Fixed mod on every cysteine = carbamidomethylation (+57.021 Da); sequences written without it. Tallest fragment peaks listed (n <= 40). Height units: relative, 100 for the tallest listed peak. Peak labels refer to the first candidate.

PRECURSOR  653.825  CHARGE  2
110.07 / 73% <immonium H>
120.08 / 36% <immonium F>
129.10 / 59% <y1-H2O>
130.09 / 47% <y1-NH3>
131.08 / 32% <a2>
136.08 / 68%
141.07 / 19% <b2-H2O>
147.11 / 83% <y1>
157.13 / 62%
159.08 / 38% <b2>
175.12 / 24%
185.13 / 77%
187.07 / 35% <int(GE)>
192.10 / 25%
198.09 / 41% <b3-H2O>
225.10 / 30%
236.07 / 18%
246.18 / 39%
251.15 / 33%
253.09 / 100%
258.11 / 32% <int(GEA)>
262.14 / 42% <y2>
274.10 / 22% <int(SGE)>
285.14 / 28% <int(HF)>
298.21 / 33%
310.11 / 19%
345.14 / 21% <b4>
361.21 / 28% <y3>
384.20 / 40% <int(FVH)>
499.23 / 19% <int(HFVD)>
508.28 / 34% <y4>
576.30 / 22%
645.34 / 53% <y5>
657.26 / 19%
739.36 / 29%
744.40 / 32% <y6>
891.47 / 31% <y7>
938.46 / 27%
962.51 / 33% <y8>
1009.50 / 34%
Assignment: ASGEAFVHFVDK
Posterior probability: 99%
Calculated mass: 1305.6354 Da
Matched intensity: 57%
Backbone bonds with an ion: 9 of 11
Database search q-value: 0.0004
Precursor neutral mass: 1305.635 Da
Order not shown by the fragments: A1-S2, G3-E4

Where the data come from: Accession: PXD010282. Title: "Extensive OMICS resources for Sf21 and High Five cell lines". The study covers Spodoptera frugiperda and Trichoplusia ni. Experimental condition: strain: Sf21; material: cells; extract: tryptic peptides, high pH reversed-phase prefractionated; method: MaxQuant Andromeda peak list, HCD FTMS. Digestion protease: trypsin. Processing: isotope clusters collapsed and converted to charge 1; other peaks left as measured.